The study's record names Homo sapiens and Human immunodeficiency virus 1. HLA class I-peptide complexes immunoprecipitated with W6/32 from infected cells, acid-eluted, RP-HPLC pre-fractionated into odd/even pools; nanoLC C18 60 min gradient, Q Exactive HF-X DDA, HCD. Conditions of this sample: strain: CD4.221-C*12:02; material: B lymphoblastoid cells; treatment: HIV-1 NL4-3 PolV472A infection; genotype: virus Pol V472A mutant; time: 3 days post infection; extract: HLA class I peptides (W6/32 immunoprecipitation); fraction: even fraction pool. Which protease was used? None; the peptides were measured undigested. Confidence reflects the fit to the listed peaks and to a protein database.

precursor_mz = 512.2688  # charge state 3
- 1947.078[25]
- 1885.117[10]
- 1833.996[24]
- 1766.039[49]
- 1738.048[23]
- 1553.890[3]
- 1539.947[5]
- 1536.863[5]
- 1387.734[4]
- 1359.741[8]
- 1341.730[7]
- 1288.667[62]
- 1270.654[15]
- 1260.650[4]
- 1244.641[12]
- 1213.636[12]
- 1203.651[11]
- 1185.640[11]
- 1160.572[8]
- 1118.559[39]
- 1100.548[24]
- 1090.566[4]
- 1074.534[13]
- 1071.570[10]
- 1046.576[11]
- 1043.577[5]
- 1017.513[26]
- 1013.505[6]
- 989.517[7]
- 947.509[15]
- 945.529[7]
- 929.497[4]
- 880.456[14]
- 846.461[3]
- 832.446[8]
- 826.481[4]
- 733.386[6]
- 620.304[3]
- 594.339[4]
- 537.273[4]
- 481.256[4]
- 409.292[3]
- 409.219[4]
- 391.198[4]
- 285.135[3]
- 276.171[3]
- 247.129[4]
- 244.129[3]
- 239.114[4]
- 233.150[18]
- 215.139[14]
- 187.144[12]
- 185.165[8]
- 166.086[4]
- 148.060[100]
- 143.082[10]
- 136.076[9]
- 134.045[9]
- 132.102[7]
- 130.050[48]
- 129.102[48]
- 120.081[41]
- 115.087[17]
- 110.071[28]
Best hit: KFDTQLFHTIGVE
Assignment confidence: 0.99
Mass error: +1.2 ppm
Intensity explained: 53%
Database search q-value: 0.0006
Taxon: Homo sapiens
Precursor neutral mass: 1533.785 Da
Residues the ladder does not order: K1-F2, T4-Q5, I10-G11
Peaks accounted for:
- y1, 148.06
- b11, 1288.67
- y1-18, 130.05
- imm(F), 120.08
- b9, 1118.56
- imm(H), 110.07
- b8, 1017.51
- b9-18, 1100.55
- b11-18, 1270.65
- b7, 880.46
- internal-TI, 215.14
- internal-TI-28, 187.14
- b10-18, 1213.64
- a12, 1359.74
- a8, 989.52
- b6, 733.39
- b3, 391.20
- a9, 1090.57
- internal-HTIG, 409.22
- internal-HT, 239.11
- y2, 247.13
- b12, 1387.73
- b2, 276.17
- b5, 620.30
- internal-FH, 285.14